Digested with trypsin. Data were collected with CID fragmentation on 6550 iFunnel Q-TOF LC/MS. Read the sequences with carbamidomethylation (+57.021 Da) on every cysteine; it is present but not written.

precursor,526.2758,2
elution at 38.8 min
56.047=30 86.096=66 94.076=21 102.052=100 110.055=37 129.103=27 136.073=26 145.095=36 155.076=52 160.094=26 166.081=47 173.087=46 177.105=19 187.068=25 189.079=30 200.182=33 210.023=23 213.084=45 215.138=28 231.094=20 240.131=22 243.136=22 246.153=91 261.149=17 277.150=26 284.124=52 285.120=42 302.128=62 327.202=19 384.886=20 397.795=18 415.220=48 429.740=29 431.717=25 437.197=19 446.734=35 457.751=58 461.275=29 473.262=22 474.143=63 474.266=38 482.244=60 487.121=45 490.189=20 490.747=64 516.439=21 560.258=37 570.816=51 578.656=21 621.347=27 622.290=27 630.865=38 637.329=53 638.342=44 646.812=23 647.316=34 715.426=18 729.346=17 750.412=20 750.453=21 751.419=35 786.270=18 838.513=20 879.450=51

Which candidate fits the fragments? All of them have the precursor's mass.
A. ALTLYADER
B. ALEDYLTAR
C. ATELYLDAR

C. The matched b and y ions number 1 for A, 2 for B and 7 for C.

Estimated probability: 0.99
Interpreted peaks:
86.096 → imm. L/I
136.073 → imm. Y
145.095 → a2
246.153 → y2
284.124 → b3-H2O
415.220 → b4
431.717 → y7-NH3^2
474.266 → y4
482.244 → y8-NH3^2
490.747 → y8^2
637.329 → y5
750.412 → y6
879.450 → y7